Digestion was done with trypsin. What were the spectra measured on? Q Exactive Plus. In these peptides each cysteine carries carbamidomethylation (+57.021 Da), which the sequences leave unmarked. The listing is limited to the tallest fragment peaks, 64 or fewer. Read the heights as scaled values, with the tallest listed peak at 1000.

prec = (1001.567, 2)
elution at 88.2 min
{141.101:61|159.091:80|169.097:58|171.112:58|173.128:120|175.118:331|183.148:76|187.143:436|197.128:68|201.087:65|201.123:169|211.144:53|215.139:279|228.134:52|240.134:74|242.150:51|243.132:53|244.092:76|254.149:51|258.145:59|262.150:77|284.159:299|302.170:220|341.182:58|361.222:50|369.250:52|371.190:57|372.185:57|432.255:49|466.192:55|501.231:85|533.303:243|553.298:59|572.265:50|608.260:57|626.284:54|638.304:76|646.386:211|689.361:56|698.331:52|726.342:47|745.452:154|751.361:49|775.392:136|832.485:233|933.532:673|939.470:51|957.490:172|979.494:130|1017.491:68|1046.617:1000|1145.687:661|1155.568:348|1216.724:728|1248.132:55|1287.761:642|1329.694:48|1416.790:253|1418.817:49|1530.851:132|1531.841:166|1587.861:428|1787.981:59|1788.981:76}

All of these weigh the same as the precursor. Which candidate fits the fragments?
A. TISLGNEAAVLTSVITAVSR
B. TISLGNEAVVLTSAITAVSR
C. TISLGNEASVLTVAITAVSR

Choice A (TISLGNEAAVLTSVITAVSR).

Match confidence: almost certain
Peak annotations:
175.12	y_1
262.15	y_2
361.22	y_3
432.26	y_4
533.30	y_5
646.39	y_6
745.45	y_7
832.49	y_8
933.53	y_9
1046.62	y_10
1145.69	y_11
1216.72	y_12
1287.76	y_13
1416.79	y_14
1530.85	y_15
1587.86	y_16
1787.98	y_18
215.14	b_2
302.17	b_3
197.13	b_2-H2O
284.16	b_3-H2O
698.33	b_7-NH3
939.47	b_10-NH3
187.14	a_2
171.11	internal LG
173.13	internal IS-CO
201.09	internal EA
201.12	internal IS
240.13	internal SLG-H2O
242.15	internal AAV
244.09	internal NE
258.15	internal SLG
371.19	internal EAAV
372.19	internal SLGN
1531.84	y_15+i
1788.98	y_18+i